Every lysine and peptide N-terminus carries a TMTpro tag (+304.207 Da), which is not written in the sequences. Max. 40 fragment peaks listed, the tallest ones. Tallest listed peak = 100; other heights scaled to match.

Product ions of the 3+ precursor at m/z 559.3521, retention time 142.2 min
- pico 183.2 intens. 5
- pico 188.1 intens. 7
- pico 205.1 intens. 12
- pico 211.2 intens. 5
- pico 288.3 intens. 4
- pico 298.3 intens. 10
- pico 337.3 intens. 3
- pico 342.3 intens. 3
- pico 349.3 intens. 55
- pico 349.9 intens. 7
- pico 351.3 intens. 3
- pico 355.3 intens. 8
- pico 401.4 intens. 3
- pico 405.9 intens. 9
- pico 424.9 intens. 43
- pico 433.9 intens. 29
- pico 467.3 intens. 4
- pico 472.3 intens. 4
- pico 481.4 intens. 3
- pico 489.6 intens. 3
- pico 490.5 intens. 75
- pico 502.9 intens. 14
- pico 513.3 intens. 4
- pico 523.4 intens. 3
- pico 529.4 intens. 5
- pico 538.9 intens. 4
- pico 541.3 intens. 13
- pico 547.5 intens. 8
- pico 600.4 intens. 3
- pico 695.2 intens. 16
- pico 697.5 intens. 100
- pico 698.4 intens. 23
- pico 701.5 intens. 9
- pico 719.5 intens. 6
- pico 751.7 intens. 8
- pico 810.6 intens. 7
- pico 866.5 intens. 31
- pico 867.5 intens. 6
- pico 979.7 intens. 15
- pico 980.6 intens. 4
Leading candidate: LLTSFLPAQLLR (very high, 99%)
Mods: only the fixed ones | Source protein: Amino acid transporter heavy chain SLC3A2 (SLC3A2, P08195) | Organism: Homo sapiens | Neutral mass: 1675.034 Da
Interpreted peaks:
ion	m/z
y2	288.3
y6++	349.3
y3	401.4
y7++	405.9
b5++	433.9
b6-H2O++	481.4
b6++	490.5
b2-H2O	513.3
y4	529.4
b7++	538.9
y5	600.4
b10++	695.2
y6	697.5
y6 isotope	698.4
b4-H2O	701.5
b4	719.5
b11++	751.7
y7	810.6
b5	866.5
b5 isotope	867.5
b6	979.7
b6 isotope	980.6

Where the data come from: The sample material stems from Homo sapiens. Recorded for this sample: strain: HEK293T; material: cultured cells; extract: AHA-labelled newly synthesized proteins, streptavidin enrichment. Cleavage enzyme: trypsin. The measurements used Orbitrap Fusion Lumos as the mass spectrometer and CID for fragmentation. Fragment masses are of low resolution, good to about 0.5 m/z.